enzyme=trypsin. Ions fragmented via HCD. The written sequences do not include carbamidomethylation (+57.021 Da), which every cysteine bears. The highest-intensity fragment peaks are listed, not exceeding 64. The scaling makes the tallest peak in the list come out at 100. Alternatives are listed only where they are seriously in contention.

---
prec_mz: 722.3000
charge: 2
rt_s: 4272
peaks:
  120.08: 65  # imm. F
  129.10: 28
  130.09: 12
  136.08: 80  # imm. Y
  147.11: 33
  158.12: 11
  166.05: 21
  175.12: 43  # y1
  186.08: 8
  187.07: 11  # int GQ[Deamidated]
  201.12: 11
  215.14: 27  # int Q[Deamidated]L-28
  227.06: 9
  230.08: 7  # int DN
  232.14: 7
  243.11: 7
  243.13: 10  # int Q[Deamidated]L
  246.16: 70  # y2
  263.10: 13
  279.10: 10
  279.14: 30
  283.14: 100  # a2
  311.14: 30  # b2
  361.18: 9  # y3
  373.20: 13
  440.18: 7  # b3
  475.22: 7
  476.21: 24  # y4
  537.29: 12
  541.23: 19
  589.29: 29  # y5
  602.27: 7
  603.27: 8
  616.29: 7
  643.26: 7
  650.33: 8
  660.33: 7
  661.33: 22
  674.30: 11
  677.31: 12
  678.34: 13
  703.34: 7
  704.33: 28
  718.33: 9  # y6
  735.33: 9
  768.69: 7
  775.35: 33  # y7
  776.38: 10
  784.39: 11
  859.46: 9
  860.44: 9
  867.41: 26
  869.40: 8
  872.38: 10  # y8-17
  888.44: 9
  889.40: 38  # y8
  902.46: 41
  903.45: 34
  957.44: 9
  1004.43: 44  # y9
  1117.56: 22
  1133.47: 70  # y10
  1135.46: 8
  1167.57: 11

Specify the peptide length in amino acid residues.
It contains 12 residues.

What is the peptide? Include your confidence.
FYEDNGQ[Deamidated]LDDAR
Estimated probability: 99%

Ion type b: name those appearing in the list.
b2 and b3.